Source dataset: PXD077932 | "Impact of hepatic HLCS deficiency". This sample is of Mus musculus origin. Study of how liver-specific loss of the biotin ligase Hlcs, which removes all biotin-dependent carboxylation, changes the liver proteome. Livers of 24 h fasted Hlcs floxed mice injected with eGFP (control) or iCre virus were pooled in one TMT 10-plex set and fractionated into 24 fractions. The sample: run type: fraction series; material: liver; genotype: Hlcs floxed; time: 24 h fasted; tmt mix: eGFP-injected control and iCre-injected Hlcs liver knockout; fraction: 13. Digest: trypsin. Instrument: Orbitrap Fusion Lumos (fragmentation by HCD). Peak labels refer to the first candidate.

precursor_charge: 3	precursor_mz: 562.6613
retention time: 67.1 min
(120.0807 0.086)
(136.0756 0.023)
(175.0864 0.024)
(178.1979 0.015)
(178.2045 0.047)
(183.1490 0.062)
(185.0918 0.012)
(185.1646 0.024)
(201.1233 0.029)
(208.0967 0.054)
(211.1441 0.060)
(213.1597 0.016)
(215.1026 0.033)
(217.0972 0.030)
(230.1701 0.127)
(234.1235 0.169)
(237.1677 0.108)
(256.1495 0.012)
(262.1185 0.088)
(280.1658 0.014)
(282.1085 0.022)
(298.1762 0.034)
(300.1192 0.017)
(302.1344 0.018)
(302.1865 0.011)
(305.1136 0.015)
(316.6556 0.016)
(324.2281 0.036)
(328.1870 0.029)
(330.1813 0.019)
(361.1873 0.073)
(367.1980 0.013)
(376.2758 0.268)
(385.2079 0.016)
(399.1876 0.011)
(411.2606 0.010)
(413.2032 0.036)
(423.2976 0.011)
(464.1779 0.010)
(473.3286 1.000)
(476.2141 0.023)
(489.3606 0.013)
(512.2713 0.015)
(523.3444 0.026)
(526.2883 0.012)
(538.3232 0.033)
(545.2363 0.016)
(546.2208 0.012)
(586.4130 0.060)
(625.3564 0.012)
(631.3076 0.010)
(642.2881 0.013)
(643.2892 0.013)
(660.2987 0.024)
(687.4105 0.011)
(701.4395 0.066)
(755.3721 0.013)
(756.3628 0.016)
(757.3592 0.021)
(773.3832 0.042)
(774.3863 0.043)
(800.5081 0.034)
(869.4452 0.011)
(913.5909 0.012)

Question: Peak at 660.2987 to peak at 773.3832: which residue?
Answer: Peak-to-peak difference 113.0845; matches leucine or isoleucine (L/I), residue mass 113.0841.

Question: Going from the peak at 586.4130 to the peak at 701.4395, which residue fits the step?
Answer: A gap of 115.0265 fits aspartate (D), residue mass 115.0269.

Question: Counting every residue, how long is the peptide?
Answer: A total of 13 residues.

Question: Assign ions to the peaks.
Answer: [(376.2758, "y(1) +K[TMT6plex]"), (473.3286, "y(2) +P"), (237.1677, "y(2)²⁺"), (586.4130, "y(3) +I"), (701.4395, "y(4) +D"), (800.5081, "y(5) +V"), (913.5909, "y(6) +I"), (262.1185, "b(2) +NF"), (361.1873, "b(3) +V"), (476.2141, "b(4) +D"), (660.2987, "b(6) +SP"), (773.3832, "b(7) +I"), (545.2363, "b(5)-H2O"), (546.2208, "b(5)-NH3"), (642.2881, "b(6)-H2O"), (755.3721, "b(7)-H2O"), (756.3628, "b(7)-NH3"), (869.4452, "b(8)-NH3"), (234.1235, "a(2)"), (183.1490, "PI-CO internal"), (185.0918, "SP internal"), (185.1646, "IV-CO internal"), (211.1441, "PI internal"), (213.1597, "IV internal"), (215.1026, "VD internal"), (280.1658, "SPI-H2O internal"), (282.1085, "DSP-H2O internal"), (298.1762, "SPI internal"), (300.1192, "DSP internal"), (302.1344, "VDS internal"), (324.2281, "PII internal"), (328.1870, "IVD internal"), (399.1876, "VDSP internal"), (411.2606, "SPII internal"), (413.2032, "DSPI internal"), (423.2976, "PIIV internal"), (538.3232, "PIIVD internal"), (120.0807, "F immonium"), (230.1701, "intact tag"), (774.3863, "b(7) 13C")]

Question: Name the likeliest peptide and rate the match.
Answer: NFVDSPIIVDIPK[TMT6plex]
Confidence: 0.99

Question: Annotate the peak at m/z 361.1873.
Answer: Identity of m/z 361.1873: b(3) - the first 3 residues (NFV), charge 1+.

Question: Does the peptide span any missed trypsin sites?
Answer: No site was missed.

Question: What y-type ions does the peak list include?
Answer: y1, y2, y3, y4, y5 and y6.

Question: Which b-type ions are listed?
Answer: b2, b3, b4, b6 and b7.